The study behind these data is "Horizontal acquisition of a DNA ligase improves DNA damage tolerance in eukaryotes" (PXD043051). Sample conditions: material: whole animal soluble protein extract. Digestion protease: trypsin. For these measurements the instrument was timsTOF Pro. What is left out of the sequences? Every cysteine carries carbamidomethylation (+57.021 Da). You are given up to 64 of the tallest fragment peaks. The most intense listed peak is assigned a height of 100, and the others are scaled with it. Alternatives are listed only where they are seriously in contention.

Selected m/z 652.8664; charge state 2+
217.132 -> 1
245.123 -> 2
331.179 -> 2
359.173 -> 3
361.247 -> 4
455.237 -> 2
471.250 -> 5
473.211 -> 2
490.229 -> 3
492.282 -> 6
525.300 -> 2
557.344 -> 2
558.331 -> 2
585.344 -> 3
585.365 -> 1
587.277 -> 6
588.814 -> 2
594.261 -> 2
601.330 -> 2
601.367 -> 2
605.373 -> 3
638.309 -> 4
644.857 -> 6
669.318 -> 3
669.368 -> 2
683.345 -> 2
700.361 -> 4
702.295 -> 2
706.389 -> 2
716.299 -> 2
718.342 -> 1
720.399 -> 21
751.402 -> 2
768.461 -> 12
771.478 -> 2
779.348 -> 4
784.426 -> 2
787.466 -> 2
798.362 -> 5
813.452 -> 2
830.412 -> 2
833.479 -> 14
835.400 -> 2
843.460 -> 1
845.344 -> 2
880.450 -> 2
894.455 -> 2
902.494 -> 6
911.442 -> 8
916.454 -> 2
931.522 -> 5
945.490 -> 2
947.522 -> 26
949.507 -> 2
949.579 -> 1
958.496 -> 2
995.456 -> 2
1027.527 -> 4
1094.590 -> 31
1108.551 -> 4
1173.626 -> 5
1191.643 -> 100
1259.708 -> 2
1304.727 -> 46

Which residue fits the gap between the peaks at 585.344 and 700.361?
A residue mass of 115.027, that of aspartate (D), matches the observed gap of 115.017.

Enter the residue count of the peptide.
11 residues.

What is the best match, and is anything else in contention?
LPFNIDIMTLK
Probability correct: 99%

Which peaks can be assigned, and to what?
361.247 [y3] | 492.282 [y4] | 605.373 [y5] | 720.399 [y6] | 833.479 [y7] | 947.522 [y8] | 1094.590 [y9] | 1191.643 [y10] | 585.344 [b5] | 700.361 [b6] | 813.452 [b7] | 1173.626 [y10-H2O] | 455.237 [b4-NH3] | 683.345 [b6-NH3] | 1027.527 [b9-H2O] | 557.344 [a5] | 1304.727 [parent] | 359.173 [internal PFN] | 490.229 [internal FNID]

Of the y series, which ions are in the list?
y3, y4, y5, y6, y7, y8, y9 and y10.

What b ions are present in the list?
b5, b6 and b7.

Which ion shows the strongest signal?
Peak m/z 1191.643 -> y10: the last 10 residues (PFNIDIMTLK), charge 1+.